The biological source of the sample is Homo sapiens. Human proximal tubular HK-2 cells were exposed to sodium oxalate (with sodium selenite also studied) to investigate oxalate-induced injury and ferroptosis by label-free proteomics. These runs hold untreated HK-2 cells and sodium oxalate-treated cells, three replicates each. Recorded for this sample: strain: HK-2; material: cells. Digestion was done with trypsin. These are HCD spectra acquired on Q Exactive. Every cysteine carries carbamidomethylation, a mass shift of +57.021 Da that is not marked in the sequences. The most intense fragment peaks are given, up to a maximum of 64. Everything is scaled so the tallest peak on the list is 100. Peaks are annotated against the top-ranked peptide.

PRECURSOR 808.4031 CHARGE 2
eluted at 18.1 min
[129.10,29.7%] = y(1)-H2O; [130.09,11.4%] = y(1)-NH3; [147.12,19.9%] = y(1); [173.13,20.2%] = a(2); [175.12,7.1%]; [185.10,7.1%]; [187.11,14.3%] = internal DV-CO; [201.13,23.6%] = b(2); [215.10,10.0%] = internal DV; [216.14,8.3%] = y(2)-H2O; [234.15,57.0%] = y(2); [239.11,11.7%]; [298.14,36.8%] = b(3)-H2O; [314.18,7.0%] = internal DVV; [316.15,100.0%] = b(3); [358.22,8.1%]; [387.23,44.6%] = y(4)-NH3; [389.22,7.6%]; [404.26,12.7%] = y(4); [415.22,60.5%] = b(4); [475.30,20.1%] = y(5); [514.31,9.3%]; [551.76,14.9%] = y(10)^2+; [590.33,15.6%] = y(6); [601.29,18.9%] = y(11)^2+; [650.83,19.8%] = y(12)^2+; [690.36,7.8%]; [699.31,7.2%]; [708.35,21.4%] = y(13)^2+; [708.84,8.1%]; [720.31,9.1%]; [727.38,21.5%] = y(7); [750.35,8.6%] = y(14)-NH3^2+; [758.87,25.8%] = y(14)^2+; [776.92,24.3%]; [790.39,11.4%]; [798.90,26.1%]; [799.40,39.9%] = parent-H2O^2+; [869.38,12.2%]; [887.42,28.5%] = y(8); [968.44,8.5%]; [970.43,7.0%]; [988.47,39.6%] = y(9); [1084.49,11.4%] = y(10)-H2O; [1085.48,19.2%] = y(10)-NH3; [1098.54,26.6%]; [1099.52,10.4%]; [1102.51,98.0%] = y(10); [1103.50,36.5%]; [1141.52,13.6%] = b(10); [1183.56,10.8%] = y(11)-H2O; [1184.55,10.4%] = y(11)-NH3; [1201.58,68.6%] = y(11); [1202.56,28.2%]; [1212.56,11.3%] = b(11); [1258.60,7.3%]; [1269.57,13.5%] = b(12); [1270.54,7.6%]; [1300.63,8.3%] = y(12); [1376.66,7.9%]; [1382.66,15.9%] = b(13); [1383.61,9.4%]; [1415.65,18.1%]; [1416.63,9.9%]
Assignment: VTDVVNTCHDAGISK (99%)
PTMs: only the fixed ones | Molecular formula: C66H110N20O25S | Theoretical neutral mass: 1614.7672 Da | Precursor error: +15.1 ppm | Bond coverage: 14 of 14 | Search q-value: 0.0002 | Neutral mass: 1614.792 Da | Cleavage: one end was not made by the enzyme | Order not fixed by the main ion series: none